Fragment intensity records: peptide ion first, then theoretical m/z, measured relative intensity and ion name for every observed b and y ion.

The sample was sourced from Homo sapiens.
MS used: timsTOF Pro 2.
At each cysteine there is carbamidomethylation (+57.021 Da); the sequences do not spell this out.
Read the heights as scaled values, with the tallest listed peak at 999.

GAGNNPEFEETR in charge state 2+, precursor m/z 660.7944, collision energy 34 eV
907.416(999) y7
405.209(974) y3
414.173(749) b5
300.130(674) b4
534.252(637) y4
276.167(575) y2
810.363(562) y6
681.320(462) y5
1021.458(150) y8

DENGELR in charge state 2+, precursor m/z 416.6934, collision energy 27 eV
474.267(999) y4
588.310(757) y5
288.203(549) y2
417.246(139) y3
245.077(133) b2
717.353(133) y6

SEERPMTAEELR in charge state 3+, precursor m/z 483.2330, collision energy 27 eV
616.309(999) y10^2+
680.830(721) y11^2+
617.325(549) y5
473.737(438) y8^2+
417.246(364) y3
546.288(364) y4
580.748(351) b10^2+
551.787(339) y9^2+
718.373(308) y6
831.367(290) b7
288.203(284) y2
416.187(240) b7^2+
849.413(228) y7
502.226(185) b4
1160.489(173) b10
730.319(160) b6
902.404(62) b8

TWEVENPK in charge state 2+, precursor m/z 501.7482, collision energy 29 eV
715.362(999) y6
487.251(505) y4
586.320(434) y5
288.134(395) b2
244.166(313) y2
358.208(247) y3
901.441(143) y7
417.177(121) b3

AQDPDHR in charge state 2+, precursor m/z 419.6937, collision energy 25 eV
639.284(999) y5
524.258(700) y4
312.178(637) y2
315.130(400) b3
427.205(251) y3
200.103(188) b2
767.343(58) y6

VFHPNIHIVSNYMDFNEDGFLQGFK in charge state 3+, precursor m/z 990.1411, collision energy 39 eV
711.370(999) b12^2+
834.404(909) b14^2+
529.301(781) b9^2+
855.877(768) y14^2+
577.777(743) y10^2+
776.890(743) b13^2+
479.767(730) b8^2+
629.838(692) b11^2+
1040.505(692) y9
351.203(666) y3
384.203(666) b3
1301.616(615) y11
423.224(589) b7^2+
592.345(551) y5
907.938(448) b15^2+
1005.949(423) y17^2+
651.312(371) y11^2+
1086.994(371) b18^2+
1029.481(346) b17^2+
1338.121(346) b23^2+
739.414(307) y6
911.462(307) y8
572.817(295) b10^2+
479.261(282) y4
958.526(282) b8
708.383(128) b6
796.435(128) y7
845.442(128) b7
964.959(128) b16^2+
1154.548(128) y10

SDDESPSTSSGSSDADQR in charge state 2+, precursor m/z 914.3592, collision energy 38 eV
447.136(999) b4
489.242(975) y4
922.386(877) y9
778.333(779) y7
835.354(779) y8
1110.466(731) y11
418.204(634) y3
1294.551(634) y13
318.093(585) b3
534.168(585) b5
718.253(585) b7
691.301(560) y6
906.332(317) b9

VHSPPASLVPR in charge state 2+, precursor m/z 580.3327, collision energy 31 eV
836.499(999) y8
237.135(621) b2
923.531(496) y9
324.167(400) b3
371.240(400) y3
739.446(370) y7
888.494(326) b9
272.172(289) y2
676.341(237) b7
642.393(215) y6
571.356(200) y5

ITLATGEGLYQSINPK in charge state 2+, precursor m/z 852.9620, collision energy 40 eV
399.260(999) b4
686.372(923) b7
849.446(912) y7
500.308(717) b5
686.383(630) y6
1205.616(576) y11
1306.664(532) y12
358.208(478) y3
743.393(456) b8
215.139(413) b2
471.293(391) y4
1019.541(337) b10
558.325(326) y5
856.477(315) b9
962.531(261) y8
1148.595(217) y10
1234.631(130) b12
244.166(119) y2
328.223(119) b3
1019.552(119) y9
557.329(109) b6
1377.701(109) y13

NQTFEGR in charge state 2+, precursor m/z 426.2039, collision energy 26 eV
609.299(999) y5
508.251(798) y4
344.156(554) b3
361.183(554) y3
491.225(537) b4
243.109(411) b2
620.267(235) b5
737.358(235) y6
232.140(92) y2

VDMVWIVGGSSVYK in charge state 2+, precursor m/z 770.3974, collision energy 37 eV
346.143(999) b3
697.352(770) y7
796.420(696) y8
445.212(691) b4
909.504(320) y9
496.277(265) y4
1095.583(225) y10
631.291(208) b5
744.375(196) b6
640.330(194) y6
583.309(112) y5
310.176(105) y2
1325.692(98) y12
900.465(84) b8
1194.652(79) y11
409.245(57) y3
1044.518(57) b10
215.103(53) b2
843.443(50) b7

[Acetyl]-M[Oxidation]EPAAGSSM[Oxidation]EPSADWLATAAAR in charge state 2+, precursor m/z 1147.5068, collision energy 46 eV
388.230(999) y4
317.193(979) y3
487.186(839) b4
489.278(779) y5
702.276(779) b7
560.315(500) y6
558.223(460) b5
1229.627(260) y12

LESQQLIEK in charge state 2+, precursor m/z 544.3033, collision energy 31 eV
845.473(999) y7
758.441(964) y6
243.134(946) b2
458.225(806) b4
586.283(789) b5
502.324(754) y4
974.515(701) y8
389.239(666) y3
330.166(403) b3
276.155(386) y2
630.382(368) y5
699.367(350) b6